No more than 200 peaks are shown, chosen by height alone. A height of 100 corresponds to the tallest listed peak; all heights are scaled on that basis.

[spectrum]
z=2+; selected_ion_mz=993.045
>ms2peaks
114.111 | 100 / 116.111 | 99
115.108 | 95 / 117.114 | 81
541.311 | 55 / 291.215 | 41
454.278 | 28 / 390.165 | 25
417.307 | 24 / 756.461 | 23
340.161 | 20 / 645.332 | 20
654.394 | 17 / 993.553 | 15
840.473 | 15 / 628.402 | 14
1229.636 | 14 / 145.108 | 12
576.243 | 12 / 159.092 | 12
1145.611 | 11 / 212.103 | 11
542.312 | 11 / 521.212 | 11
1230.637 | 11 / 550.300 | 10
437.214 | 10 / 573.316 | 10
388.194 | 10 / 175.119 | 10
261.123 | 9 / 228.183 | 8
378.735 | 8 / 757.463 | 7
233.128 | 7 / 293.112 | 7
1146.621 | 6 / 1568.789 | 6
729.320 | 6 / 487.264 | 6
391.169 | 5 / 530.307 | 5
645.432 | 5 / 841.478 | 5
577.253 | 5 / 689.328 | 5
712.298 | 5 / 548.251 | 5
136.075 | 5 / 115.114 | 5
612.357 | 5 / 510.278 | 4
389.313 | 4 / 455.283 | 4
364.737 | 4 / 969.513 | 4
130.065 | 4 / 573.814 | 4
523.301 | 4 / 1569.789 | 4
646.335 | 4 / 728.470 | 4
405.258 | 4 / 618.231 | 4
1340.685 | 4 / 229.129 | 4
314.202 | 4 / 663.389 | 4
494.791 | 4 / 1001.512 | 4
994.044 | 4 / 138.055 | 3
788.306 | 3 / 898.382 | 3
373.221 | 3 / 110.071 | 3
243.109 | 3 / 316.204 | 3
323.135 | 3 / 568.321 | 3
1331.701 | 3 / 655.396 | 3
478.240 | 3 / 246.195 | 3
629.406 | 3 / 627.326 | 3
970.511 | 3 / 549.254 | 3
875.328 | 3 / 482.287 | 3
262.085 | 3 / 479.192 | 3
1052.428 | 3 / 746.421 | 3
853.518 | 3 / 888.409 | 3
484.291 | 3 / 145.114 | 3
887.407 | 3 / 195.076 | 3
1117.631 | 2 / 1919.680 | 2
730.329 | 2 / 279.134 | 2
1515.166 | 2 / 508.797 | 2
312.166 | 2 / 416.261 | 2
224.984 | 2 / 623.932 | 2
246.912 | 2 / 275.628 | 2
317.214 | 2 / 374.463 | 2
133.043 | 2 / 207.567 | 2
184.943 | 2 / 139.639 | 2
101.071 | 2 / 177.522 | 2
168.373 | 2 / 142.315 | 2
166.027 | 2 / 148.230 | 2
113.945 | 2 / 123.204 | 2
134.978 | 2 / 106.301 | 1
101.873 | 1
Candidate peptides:
  [iTRAQ4plex]-K[iTRAQ4plex]PNQPYEWISYK[iTRAQ4plex] 99%
Mods: an iTRAQ 4-plex tag on the N-terminus, an iTRAQ 4-plex tag on K1 and an iTRAQ 4-plex tag on K12; Monoisotopic mass: 1984.0784 Da; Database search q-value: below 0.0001; Neutral mass: 1984.075 Da; Order taken from the database: P2-N3
Peak annotations:
101.071: imm(Q)
114.111: reporter
115.108: reporter
115.114: reporter
116.111: reporter
117.114: reporter
136.075: imm(Y)
145.108: cleaved tag
159.092: imm(W)
212.103: int(PN)
233.128: int(PY-CO)
243.109: int(NQ)
261.123: int(PY)
291.215: y1
293.112: int(YE)
340.161: int(PNQ)
389.313: a1
390.165: int(PYE)
391.169: int(PYE) 13C
417.307: b1
437.214: int(PNQP)
454.278: y2
455.283: y2 13C
479.192: int(YEW)
508.797: b6²⁺
523.301: y3-H2O
541.311: y3
542.312: y3 13C
573.316: b7²⁺
573.814: b7²⁺ 13C
576.243: int(PYEW)
628.402: b3
629.406: b3 13C
654.394: y4
655.396: y4 13C
689.328: int(PYEWI)
728.470: a4
729.320: int(PNQPYE)
730.329: int(PNQPYE) 13C
756.461: b4
757.463: b4 13C
840.473: y5
841.478: y5 13C
853.518: b5
969.513: y6
970.511: y6 13C
1117.631: a7
1145.611: b7
1146.621: b7 13C
1229.636: y8
1230.637: y8 13C
1331.701: b8
1568.789: y11
1569.789: y11 13C

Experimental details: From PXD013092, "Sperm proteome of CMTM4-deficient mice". Species: Mus musculus. Conditions of this sample: material: sperm; itraq mix: Cmtm4 knockout and wild type. Digest: trypsin. Recorded on Q Exactive.